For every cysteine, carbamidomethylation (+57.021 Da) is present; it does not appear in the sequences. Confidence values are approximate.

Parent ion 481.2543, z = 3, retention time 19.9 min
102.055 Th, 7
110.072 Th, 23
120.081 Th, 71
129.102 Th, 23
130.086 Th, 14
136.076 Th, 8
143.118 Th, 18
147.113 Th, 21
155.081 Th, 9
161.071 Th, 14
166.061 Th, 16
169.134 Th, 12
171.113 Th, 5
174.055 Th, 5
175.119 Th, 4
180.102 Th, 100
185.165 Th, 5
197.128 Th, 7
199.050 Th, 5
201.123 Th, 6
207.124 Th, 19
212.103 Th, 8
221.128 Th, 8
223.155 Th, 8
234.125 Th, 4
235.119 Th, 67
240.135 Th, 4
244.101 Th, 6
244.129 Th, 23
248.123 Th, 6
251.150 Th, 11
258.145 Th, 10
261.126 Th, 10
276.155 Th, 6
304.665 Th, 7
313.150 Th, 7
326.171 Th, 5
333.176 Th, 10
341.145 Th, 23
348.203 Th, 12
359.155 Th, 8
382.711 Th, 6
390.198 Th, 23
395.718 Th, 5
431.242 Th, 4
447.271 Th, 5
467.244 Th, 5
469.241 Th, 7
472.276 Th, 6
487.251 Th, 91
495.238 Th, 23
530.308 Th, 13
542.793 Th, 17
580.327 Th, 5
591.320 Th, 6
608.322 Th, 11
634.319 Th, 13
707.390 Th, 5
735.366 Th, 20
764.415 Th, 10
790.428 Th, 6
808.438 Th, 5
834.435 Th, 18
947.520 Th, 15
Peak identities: 147.113 (y1 +K) | 276.155 (y2 +E) | 333.176 (y3 +G) | 390.198 (y4 +G) | 487.251 (y5 +P) | 244.129 (y5++) | 634.319 (y6 +F) | 735.366 (y7 +T) | 834.435 (y8 +V) | 947.520 (y9 +L) | 542.793 (y10++ +H) | 591.320 (y11++ +P) | 261.126 (b2 +LM(ox)) | 495.238 (b4 +PH) | 248.123 (b4++) | 608.322 (b5 +L) | 304.665 (b5++) | 707.390 (b6 +V) | 808.438 (b7 +T) | 129.102 (y1-H2O) | 130.086 (y1-NH3) | 258.145 (y2-H2O) | 469.241 (y5-H2O) | 197.128 (b2-CH4SO) | 431.242 (b4-CH4SO) | 790.428 (b7-H2O) | 395.718 (b7-H2O++) | 467.244 (a4) | 580.327 (a5) | 155.081 (internal PG) | 201.123 (internal VT) | 207.124 (internal PH-CO) | 212.103 (internal PGG) | 223.155 (internal HL-CO) | 235.119 (internal PH) | 251.150 (internal HL) | 341.145 (internal PGGE) | 348.203 (internal PHL) | 447.271 (internal PHLV) | 102.055 (immonium E) | 110.072 (immonium H) | 120.081 (immonium F)
Leading candidate: LM(ox)PHLVTFPGGEK
Confidence: confident, 99%
Other possibilities: none found
PTMs: oxidation on M2
Elemental formula: C66H104N16O18S
Share of listed intensity explained: 72%
Backbone bonds with an ion: 11 of 12
Species: Acetivibrio thermocellus
Precursor neutral mass: 1440.741 Da

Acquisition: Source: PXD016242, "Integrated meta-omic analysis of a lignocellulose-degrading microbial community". The sample: organism: SEM1b microbial consortium (Ruminiclostridium thermocellum, Coprothermobacter proteolyticus, Methanothermobacter thermautotrophicus and others); material: cells from culture; medium: spruce cellulose medium; time: 13 h. The sample was digested using trypsin. Spectra were recorded on Q Exactive using HCD fragmentation.